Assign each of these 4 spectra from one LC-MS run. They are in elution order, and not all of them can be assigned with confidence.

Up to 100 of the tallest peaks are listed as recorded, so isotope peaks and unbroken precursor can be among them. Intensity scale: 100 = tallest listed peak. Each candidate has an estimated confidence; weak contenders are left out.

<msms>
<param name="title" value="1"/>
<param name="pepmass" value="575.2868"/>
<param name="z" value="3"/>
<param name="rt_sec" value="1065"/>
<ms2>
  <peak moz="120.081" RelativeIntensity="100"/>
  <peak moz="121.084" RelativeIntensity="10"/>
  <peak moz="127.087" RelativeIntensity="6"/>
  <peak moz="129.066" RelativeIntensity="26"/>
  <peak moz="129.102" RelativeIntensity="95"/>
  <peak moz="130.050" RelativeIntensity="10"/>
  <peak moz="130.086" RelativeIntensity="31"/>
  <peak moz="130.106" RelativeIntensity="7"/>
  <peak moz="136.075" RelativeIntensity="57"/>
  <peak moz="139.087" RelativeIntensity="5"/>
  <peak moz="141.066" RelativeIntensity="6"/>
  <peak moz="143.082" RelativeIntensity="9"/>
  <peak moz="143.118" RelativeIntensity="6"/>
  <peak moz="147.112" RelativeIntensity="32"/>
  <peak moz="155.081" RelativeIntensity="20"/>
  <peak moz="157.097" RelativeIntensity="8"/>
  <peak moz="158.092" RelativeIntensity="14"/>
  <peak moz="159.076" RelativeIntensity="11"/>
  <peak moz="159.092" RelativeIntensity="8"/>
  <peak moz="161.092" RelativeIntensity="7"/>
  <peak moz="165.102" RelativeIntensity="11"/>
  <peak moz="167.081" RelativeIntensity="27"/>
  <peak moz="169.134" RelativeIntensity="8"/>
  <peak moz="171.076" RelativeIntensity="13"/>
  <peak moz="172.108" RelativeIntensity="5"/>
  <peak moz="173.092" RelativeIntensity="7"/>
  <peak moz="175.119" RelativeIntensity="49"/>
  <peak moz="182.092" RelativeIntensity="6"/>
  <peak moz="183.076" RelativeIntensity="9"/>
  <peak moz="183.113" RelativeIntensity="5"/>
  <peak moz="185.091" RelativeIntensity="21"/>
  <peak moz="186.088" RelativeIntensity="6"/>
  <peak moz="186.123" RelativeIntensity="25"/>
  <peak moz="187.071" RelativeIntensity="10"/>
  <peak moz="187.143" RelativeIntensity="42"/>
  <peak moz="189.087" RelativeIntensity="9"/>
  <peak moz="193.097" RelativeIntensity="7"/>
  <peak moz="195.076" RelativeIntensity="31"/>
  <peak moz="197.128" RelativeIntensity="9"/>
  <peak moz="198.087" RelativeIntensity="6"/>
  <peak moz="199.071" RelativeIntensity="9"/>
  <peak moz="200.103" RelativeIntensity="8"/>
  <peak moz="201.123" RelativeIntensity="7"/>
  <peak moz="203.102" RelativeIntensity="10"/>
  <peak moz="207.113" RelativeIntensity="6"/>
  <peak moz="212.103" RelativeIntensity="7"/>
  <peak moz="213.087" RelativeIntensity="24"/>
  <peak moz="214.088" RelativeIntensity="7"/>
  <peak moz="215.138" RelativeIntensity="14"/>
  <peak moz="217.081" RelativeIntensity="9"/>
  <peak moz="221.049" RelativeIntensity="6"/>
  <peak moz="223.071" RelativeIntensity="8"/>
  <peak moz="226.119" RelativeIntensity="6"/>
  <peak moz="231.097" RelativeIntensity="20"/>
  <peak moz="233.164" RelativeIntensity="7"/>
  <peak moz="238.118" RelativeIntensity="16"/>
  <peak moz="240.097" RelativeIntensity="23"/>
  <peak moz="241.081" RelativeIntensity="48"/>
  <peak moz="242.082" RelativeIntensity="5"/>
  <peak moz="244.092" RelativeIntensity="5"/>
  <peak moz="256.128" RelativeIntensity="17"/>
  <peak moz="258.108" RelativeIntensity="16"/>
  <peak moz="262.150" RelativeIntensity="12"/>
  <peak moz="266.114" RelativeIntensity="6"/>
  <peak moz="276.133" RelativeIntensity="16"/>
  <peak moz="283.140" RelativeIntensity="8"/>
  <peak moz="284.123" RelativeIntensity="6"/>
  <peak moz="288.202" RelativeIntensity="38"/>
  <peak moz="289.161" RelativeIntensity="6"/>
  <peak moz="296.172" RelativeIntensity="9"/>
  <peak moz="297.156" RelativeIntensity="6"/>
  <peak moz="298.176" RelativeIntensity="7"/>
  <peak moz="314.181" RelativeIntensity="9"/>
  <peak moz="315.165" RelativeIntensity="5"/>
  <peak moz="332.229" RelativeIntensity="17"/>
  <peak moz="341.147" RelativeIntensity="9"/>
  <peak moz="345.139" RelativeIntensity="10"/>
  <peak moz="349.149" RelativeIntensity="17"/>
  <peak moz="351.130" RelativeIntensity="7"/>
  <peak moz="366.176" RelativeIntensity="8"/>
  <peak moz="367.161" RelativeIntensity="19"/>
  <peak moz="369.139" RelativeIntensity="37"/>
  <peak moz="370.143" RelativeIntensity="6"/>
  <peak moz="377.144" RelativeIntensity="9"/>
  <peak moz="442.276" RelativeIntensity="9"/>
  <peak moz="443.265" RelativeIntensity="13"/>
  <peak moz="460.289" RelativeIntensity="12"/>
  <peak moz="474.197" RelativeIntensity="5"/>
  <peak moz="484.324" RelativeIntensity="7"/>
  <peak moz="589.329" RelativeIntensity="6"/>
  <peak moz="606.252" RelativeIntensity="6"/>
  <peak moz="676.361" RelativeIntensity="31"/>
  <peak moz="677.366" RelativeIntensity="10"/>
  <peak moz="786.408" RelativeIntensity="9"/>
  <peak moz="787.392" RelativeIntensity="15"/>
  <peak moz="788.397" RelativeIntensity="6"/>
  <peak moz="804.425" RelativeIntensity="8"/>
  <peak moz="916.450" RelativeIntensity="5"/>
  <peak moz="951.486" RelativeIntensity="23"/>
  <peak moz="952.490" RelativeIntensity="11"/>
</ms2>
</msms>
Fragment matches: 147.112 y1+ +K, 332.229 y3+ +GK, 460.289 y4+ +Q, 589.329 y5+ +E, 676.361 y6+ +S, 804.425 y7+ +Q, 951.486 y8+ +F, 129.102 y1-H2O+, 130.086 y1-NH3+, 442.276 y4-H2O+, 443.265 y4-NH3+, 786.408 y7-H2O+, 787.392 y7-NH3+, 241.081 b2-H2O+, 369.139 b3-H2O+, 231.097 a2+, 314.181 internal-QGK, 345.139 internal-QSE, 120.081 Imm-F, 121.084 Imm-F isotope, 130.106 y1-H2O+ isotope, 242.082 b2-H2O+ isotope, 370.143 b3-H2O+ isotope, 677.366 y6+ isotope, 788.397 y7-NH3+ isotope, 952.490 y8+ isotope
Candidate peptides:
* EEQATTIFQSEQGKK (95%)
Molecular formula: C73H118N20O28
Matched intensity: 39%
Neutral mass: 1722.839 Da

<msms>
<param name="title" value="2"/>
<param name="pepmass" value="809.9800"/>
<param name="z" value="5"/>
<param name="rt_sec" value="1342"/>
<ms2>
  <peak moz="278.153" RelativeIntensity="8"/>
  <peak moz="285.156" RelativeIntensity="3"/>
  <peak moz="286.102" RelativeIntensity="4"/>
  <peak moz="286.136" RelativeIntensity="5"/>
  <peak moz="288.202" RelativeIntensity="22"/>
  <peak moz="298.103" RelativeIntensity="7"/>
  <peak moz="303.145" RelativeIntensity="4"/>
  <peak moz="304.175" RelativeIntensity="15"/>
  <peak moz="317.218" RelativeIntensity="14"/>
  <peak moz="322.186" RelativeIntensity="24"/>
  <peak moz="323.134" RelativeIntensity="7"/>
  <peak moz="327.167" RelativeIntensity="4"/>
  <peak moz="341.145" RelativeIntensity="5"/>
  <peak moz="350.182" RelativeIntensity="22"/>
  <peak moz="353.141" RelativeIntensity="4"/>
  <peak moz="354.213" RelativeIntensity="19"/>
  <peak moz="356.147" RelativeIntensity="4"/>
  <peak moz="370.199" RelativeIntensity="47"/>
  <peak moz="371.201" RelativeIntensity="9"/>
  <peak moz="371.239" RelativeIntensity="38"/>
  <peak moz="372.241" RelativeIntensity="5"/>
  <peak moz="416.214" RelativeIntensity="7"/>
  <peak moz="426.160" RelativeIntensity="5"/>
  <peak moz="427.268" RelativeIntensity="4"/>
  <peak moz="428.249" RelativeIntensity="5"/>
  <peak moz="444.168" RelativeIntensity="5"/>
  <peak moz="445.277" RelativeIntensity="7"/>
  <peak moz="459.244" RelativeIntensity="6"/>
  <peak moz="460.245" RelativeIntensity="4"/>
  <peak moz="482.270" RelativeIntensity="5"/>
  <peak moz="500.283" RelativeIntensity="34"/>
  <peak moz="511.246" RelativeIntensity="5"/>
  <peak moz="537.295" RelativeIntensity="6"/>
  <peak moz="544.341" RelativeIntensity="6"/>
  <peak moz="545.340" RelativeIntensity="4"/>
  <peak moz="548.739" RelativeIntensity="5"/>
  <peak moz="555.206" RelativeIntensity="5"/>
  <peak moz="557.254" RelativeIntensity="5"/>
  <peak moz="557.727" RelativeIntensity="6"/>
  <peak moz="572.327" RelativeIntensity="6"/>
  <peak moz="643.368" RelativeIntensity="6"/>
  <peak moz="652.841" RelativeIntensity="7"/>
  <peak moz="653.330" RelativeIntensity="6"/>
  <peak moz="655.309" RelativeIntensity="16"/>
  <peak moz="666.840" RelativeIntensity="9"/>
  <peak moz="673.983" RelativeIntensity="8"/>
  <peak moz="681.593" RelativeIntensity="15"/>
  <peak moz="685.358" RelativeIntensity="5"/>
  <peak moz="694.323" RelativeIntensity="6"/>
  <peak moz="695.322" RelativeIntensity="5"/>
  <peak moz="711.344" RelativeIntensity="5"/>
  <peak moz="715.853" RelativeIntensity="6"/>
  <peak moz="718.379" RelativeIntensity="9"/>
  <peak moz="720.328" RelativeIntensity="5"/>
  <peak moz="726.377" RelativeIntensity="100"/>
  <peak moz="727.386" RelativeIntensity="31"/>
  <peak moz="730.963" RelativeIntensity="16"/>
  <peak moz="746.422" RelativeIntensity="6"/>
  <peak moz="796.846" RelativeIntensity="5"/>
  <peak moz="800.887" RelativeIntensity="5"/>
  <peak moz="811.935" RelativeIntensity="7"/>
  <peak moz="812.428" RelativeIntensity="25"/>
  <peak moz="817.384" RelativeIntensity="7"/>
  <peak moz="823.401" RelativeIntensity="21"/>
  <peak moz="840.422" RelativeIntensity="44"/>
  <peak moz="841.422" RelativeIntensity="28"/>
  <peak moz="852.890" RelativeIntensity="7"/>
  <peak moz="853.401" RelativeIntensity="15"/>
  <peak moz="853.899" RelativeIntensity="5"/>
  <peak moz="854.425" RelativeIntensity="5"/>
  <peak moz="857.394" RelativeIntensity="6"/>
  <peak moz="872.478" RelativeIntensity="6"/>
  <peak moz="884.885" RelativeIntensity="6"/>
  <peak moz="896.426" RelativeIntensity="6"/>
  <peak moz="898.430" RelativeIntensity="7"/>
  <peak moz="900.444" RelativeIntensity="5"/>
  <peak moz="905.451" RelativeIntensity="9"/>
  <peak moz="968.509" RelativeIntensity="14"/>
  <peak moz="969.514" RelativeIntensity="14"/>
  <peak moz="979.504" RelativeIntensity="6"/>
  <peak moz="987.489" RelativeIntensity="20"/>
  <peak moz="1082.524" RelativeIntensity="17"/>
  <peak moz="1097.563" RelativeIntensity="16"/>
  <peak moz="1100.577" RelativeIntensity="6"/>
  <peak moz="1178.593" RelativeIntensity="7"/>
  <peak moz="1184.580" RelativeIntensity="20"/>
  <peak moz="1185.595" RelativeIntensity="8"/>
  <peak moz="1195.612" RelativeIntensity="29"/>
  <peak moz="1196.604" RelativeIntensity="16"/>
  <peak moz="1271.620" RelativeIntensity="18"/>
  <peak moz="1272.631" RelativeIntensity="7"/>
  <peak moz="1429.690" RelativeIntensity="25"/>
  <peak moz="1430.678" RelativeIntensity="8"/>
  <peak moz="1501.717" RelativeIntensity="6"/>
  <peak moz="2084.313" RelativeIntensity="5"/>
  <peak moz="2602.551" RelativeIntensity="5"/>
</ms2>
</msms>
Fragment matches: 371.239 y3+ +PVR, 500.283 y4+ +E, 726.377 y6+ +PE, 840.422 y7+ +N, 968.509 y8+ +K, 1097.563 y9+ +E, 1184.580 y10+ +S, 1271.620 y11+ +S, 1429.690 y13+ +GT, 459.244 b4+, 572.327 b5+ +L, 643.368 b6+ +A, 322.186 b6++, 905.451 b8+ +FD, 666.840 b12++, 711.344 b19+++, 354.213 y3-NH3+, 482.270 y4-H2O+, 823.401 y7-NH3+, 370.199 b3-H2O+, 323.134 internal-NPE-H2O, 341.145 internal-NPE, 356.147 internal-PEE, 371.201 b3-H2O+ isotope, 372.241 y3+ isotope, 727.386 y6+ isotope, 841.422 y7+ isotope, 969.514 y8+ isotope, 1272.631 y11+ isotope
Candidate peptides:
* HLHALAFDSRPSHEM(ox)TDGLVEGEAGTSSEKNPEEPVR (90%)
Molecular formula: C170H265N51O62S
Matched intensity: 51%
Neutral mass: 4044.864 Da

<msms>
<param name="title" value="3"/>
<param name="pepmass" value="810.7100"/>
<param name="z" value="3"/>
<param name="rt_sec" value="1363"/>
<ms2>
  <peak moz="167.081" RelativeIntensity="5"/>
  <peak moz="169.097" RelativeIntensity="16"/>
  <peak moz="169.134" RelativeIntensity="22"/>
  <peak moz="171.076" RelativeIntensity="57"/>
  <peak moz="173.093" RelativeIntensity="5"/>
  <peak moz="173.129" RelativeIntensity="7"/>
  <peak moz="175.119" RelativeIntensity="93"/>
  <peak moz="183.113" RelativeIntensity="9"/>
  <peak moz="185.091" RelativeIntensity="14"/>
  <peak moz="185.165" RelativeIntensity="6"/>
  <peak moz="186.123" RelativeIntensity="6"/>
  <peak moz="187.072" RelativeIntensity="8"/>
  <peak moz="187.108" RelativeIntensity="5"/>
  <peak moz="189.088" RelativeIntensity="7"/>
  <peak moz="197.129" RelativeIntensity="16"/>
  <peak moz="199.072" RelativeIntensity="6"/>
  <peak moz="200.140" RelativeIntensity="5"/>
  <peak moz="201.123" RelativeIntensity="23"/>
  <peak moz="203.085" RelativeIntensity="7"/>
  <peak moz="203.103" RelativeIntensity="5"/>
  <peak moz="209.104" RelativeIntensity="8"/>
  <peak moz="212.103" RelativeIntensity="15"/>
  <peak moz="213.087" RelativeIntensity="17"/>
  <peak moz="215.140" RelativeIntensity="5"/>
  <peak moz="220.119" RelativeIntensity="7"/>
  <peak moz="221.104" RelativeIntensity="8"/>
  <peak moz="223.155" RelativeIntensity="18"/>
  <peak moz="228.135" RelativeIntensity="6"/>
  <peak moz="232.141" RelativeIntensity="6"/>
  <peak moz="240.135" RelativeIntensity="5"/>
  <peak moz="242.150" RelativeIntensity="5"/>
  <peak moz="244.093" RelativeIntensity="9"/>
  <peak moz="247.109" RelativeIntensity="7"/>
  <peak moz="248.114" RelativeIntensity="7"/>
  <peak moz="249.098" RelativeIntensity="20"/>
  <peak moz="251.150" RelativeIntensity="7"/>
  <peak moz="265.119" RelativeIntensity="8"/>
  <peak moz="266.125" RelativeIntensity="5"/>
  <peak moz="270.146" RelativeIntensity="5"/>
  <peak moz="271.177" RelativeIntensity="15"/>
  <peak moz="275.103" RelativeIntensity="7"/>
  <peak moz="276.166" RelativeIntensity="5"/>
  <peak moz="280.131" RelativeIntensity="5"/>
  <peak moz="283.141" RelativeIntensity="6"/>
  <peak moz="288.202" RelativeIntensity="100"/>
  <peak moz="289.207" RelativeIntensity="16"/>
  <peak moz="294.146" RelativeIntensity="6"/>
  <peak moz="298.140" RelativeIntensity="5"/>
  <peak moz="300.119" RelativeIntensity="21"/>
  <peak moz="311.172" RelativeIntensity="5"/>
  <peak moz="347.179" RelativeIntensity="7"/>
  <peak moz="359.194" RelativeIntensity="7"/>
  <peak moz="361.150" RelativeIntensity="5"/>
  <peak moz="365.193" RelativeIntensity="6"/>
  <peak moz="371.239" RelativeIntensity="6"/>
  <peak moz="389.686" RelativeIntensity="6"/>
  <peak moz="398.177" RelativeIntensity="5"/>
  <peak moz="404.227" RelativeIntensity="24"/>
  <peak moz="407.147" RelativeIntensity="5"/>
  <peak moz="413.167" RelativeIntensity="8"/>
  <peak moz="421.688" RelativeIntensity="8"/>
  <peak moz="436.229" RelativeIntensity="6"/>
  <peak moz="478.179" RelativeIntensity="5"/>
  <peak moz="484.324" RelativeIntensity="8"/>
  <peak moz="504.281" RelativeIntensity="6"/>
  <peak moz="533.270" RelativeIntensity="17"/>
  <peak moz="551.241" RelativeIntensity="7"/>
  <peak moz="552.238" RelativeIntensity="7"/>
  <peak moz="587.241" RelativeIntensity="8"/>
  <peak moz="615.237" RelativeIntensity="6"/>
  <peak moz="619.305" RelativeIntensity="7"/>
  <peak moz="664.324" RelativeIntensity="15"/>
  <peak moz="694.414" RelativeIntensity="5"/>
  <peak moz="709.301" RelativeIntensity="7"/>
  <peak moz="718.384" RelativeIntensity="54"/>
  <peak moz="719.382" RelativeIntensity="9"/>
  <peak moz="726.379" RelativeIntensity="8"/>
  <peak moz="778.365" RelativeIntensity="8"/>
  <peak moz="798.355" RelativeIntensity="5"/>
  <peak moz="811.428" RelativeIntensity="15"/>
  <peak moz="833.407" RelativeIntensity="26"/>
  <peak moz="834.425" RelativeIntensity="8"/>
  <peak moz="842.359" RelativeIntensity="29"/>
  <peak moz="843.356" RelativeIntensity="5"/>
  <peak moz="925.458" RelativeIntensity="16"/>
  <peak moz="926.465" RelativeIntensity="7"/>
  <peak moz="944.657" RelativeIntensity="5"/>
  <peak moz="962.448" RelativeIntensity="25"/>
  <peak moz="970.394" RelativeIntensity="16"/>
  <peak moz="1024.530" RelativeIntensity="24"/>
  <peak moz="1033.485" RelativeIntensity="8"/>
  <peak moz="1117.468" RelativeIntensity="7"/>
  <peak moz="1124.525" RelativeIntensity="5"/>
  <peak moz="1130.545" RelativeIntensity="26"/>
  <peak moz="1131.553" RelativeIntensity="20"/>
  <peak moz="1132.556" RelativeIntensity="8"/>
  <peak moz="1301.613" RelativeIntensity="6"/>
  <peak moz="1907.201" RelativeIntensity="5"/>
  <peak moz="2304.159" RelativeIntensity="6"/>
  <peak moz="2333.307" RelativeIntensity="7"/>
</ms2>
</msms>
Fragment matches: 175.119 y1+ +R, 404.227 y4+ +ASA, 533.270 y5+ +E, 718.384 y7+ +GK, 833.407 y8+ +D, 962.448 y9+ +E, 1033.485 y10+ +A, 1130.545 y11+ +P, 407.147 b3+ +M(ox)MQ, 478.179 b4+ +A, 615.237 b5+ +H, 842.359 b7+ +IN, 421.688 b7++, 551.241 b5-CH4SO+, 664.324 b6-CH4SO+, 778.365 b7-CH4SO+, 413.167 b7-NH3++, 587.241 a5+, 280.131 internal-PAE-H2O, 298.140 internal-PAE, 311.172 internal-NPV, 365.193 internal-HIN, 436.229 internal-AHIN, 719.382 y7+ isotope, 843.356 b7+ isotope, 1131.553 y11+ isotope, 1132.556 y11+ 2nd isotope
Candidate peptides:
* M(ox)MQAHINPVFDPAEDGKEASAR (60%)
* MM(ox)QAHINPVFDPAEDGKEASAR (35%)
Positional isomers that this scan does not fully resolve.
Neutral mass: 2429.108 Da

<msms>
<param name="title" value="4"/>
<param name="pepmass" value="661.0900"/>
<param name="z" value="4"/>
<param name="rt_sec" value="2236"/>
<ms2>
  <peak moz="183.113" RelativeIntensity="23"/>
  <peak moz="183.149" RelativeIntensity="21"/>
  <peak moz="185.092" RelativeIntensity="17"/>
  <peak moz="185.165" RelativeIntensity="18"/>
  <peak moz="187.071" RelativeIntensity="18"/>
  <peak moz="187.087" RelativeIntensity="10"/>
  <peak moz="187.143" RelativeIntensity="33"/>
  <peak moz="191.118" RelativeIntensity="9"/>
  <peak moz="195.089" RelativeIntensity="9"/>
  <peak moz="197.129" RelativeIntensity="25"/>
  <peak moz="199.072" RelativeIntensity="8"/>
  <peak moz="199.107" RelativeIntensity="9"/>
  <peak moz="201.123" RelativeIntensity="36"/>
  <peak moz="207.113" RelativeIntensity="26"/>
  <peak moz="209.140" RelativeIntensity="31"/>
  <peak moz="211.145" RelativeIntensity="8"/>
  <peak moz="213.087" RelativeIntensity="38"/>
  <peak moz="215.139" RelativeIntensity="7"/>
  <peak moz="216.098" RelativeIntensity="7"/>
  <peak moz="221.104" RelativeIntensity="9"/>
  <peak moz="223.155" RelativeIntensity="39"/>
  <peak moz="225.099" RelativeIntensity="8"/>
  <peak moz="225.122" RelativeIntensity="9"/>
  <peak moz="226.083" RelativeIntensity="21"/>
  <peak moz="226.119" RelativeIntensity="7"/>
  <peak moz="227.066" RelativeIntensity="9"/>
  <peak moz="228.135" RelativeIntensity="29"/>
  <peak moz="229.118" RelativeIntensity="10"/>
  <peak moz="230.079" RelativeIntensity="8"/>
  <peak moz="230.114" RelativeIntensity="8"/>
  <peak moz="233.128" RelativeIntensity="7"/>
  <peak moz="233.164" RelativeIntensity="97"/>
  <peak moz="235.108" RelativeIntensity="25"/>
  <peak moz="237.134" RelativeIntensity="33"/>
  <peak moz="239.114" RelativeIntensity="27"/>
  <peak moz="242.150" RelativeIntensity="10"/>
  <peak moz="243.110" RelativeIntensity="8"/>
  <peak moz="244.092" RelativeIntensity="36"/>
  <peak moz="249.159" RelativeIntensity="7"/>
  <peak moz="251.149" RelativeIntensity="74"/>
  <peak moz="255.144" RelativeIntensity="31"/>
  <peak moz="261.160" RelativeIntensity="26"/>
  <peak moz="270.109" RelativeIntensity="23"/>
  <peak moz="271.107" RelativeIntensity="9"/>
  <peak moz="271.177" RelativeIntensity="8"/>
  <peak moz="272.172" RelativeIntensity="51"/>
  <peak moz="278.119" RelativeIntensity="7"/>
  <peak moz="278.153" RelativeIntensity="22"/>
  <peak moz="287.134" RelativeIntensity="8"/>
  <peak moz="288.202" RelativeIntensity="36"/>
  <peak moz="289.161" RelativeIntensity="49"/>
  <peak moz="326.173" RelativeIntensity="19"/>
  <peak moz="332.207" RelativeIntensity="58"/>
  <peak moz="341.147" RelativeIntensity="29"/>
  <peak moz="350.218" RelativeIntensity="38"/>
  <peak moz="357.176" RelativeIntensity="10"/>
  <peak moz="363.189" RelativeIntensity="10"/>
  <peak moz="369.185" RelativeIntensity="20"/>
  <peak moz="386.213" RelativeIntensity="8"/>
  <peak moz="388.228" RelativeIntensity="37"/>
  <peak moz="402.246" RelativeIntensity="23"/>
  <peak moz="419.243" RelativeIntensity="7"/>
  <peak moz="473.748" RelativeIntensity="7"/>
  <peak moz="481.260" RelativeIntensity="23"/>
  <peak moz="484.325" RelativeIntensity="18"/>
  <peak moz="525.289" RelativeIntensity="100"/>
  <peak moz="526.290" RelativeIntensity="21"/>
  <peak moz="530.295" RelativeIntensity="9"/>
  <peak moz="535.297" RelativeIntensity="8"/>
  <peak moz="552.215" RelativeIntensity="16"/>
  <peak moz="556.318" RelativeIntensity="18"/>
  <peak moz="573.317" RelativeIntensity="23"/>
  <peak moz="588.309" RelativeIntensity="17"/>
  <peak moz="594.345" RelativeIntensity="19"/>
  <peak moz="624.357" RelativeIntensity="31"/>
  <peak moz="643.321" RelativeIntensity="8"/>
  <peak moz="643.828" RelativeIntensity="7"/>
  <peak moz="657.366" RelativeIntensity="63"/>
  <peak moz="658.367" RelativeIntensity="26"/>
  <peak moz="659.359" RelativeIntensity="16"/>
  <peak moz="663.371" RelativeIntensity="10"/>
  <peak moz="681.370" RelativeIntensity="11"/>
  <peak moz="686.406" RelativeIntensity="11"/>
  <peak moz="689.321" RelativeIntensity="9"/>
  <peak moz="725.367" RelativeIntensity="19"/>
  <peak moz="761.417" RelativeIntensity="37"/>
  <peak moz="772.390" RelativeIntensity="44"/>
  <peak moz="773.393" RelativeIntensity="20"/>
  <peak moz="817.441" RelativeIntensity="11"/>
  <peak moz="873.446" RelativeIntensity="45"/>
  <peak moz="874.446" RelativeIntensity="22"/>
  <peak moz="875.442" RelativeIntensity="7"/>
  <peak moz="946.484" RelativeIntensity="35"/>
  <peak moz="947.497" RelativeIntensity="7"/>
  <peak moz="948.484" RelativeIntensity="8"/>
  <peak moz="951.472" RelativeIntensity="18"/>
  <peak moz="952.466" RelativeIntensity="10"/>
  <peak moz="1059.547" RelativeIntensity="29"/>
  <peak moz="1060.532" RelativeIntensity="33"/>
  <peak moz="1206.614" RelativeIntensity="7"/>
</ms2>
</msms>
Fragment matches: 289.161 y3+ +GGR, 388.228 y4+ +V, 525.289 y5+ +H, 624.357 y6+ +V, 761.417 y7+ +H, 946.484 y9+ +GQ, 473.748 y9++, 530.295 y10++ +L, 251.149 b2+ +HL, 350.218 b3+ +V, 481.260 b4+ +M, 594.345 b5+ +L, 681.370 b6+ +S, 643.321 y12-NH3++, 332.207 b3-H2O+, 663.371 b6-H2O+, 725.367 b13-NH3++, 223.155 a2+, 270.109 internal-GPD, 341.147 internal-PDQ, 357.176 internal-DQL, 526.290 y5+ isotope, 643.828 y12-NH3++ isotope
Candidate peptides:
* HLVMLSFGPDQLQDLGQHVHVGGR with an M+1 precursor (85%)
Molecular formula: C116H182N36O33S
Matched intensity: 32%
Neutral mass: 2640.331 Da (M+1 peak)

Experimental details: The specimen is from Homo sapiens. The study asks whether protein cargo in exosomes stays ubiquitylated, by profiling the proteome and ubiquitylation sites of human urinary exosomes. Exosome proteins were fractionated and analysed as a total proteome. Ubiquitin-remnant peptides were enriched by immunoprecipitation to map ubiquitylation sites and linkage types. Sample conditions: material: urinary exosomes. Proteins were cut into peptides with trypsin. Ion dissociation was performed by HCD.